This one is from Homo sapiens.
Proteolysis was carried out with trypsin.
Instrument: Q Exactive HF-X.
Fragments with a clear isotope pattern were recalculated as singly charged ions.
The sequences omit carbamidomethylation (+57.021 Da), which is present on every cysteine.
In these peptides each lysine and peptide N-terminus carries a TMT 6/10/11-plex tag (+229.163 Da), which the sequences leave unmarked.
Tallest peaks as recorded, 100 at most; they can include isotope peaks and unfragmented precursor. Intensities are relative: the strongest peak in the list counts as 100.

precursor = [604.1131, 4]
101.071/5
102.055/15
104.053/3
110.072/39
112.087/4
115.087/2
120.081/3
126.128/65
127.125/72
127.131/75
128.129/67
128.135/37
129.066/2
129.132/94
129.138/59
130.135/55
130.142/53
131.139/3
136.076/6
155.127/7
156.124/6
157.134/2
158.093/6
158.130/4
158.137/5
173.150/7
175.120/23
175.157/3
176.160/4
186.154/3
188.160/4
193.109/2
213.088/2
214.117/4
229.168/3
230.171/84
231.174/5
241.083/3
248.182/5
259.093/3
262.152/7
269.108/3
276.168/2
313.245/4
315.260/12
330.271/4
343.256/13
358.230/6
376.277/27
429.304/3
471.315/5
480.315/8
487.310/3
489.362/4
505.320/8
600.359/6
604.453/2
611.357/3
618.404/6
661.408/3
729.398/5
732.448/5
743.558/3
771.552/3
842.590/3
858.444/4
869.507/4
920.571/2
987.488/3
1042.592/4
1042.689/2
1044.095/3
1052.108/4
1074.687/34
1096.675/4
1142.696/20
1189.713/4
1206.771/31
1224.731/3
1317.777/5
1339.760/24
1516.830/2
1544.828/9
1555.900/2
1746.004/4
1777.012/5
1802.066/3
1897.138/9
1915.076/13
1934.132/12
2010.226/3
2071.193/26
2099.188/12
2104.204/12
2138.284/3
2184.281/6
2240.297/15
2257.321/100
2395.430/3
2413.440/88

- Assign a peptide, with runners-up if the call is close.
  1. IHMQKQDLSKLQTR: 0.99

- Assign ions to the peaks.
  101.071	immonium Q
104.053	immonium M
110.072	immonium H
112.087	immonium R-NH3
126.128	reporter
127.125	reporter
127.131	reporter
128.129	reporter
128.135	reporter
129.132	reporter
129.138	reporter
130.135	reporter
130.142	reporter
131.139	reporter
158.093	y1-NH3+
175.120	y1+
230.171	whole tag
231.174	whole tag isotope
276.168	y2+
315.260	a1+
343.256	b1+
480.315	b2+
611.357	b3+
1074.687	y7+
1096.675	b5+
1189.713	y8+
1224.731	b6+
1317.777	y9+
1339.760	b7+
1897.138	b10+
1934.132	y12+
2010.226	b11+
2071.193	y13+
2138.284	b12+
2413.440	parent+

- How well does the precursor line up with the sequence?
  The error is -0.4 ppm relative to the theoretical m/z of 604.1134.

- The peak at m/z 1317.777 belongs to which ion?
  Ion y9+ is the peak at m/z 1317.777: the last 9 residues (QDLSKLQTR), charge 1+.

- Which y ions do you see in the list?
  y1, y2, y7, y8, y9, y12 and y13.

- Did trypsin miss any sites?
  2 left uncut: after K5 and K10.